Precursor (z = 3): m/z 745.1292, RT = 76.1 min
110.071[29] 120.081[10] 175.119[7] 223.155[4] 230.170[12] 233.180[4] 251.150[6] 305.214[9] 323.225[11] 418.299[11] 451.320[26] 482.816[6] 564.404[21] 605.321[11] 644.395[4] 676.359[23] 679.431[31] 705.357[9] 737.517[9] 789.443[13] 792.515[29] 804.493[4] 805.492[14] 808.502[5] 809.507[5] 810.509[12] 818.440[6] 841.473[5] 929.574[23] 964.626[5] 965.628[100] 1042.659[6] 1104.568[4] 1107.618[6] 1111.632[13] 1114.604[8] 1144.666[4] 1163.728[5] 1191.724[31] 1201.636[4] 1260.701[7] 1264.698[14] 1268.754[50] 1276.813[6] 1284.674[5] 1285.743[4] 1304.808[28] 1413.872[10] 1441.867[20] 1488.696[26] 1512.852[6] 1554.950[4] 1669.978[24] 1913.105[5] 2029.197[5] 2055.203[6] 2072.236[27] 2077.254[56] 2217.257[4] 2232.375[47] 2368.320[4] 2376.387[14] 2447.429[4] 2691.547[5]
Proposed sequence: [+304.2071]-K[+304.2071]LDPELHLDIK[+304.2071]
P(correct): 99%
Elemental formula: C84[13C]21H176N18[15N]6O27
Calculated mass: 2232.3663 Da
Backbone bonds with an ion: 8 of 10
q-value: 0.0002
Residues the ladder does not order: L2-D3, P4-E5
Ions assigned:
immonium H: 110.071
internal LH-28: 223.155
internal LH: 251.150
tag ion: 305.214
y1: 451.320
y2: 564.404
b6-17(2+): 644.395
y3: 679.431
internal PELHLD: 705.357
b1: 737.517
y4: 792.515
y5: 929.574
b3: 965.628
y6: 1042.659
a5: 1163.728
b5: 1191.724
y8: 1268.754
a6: 1276.813
b6: 1304.808
a7: 1413.872
b7: 1441.867
b8: 1554.950
b9: 1669.978

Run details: The sample originates from Rattus norvegicus. Digestion of the proteins employed trypsin. Instrument = Q Exactive HF.